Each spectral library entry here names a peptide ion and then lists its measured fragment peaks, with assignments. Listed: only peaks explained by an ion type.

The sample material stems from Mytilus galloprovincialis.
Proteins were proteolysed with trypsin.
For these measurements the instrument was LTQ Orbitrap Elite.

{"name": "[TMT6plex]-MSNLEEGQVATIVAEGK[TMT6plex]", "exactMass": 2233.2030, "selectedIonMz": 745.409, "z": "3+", "mz_values": [102.0546, 186.0870, 230.1695, 376.2737, 433.2956, 562.2847, 562.3381, 633.3759, 675.3662, 732.4426, 804.4083, 845.5295, 933.4535, 990.4727, 1118.5282], "intensity_values": [260, 262, 468, 187, 430, 265, 399, 552, 814, 818, 999, 112, 601, 779, 924], "ann": ["imm E", "int. GQ", "intact tag", "y1+", "y2+", "b3+", "y3+", "y4+", "b4+", "y5+", "b5+", "y6+", "b6+", "b7+", "b8+"]}
Posterior probability: 0.99

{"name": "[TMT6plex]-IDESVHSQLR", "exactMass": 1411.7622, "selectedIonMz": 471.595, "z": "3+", "mz_values": [101.0709, 102.0550, 110.0715, 112.0873, 158.0924, 175.1190, 216.0976, 225.0980, 230.1701, 245.0775, 271.1759, 288.2037, 315.2593, 335.1467, 343.2540, 353.1576, 399.2363, 416.2625, 458.2809, 466.2414, 485.2861, 486.2694, 503.2935, 559.3297, 587.3243, 622.3435, 623.3267, 640.3525, 646.3606, 656.3448, 674.3560, 739.4221, 745.4293, 755.4178, 773.4226, 826.4517, 955.5026, 1070.5186], "intensity_values": [25, 55, 999, 34, 45, 192, 107, 96, 250, 23, 95, 46, 83, 26, 132, 56, 34, 71, 466, 24, 21, 29, 773, 217, 644, 53, 50, 600, 334, 190, 859, 37, 258, 42, 219, 64, 22, 44], "ann": ["imm Q", "imm E", "imm H", "imm R-NH3", "y1-NH3+", "y1+", "int. SQ", "int. HS", "intact tag", "int. DE", "y2-NH3+", "y2+", "a1+", "int. HSQ-H2O", "b1+", "int. HSQ", "y3-NH3+", "y3+", "b2+", "int. HSQL", "y4-H2O+", "y4-NH3+", "y4+", "a3+", "b3+", "y5-H2O+", "y5-NH3+", "y5+", "a4+", "b4-H2O+", "b4+", "y6+", "a5+", "b5-H2O+", "b5+", "y7+", "y8+", "y9+"]}
Posterior probability: 0.99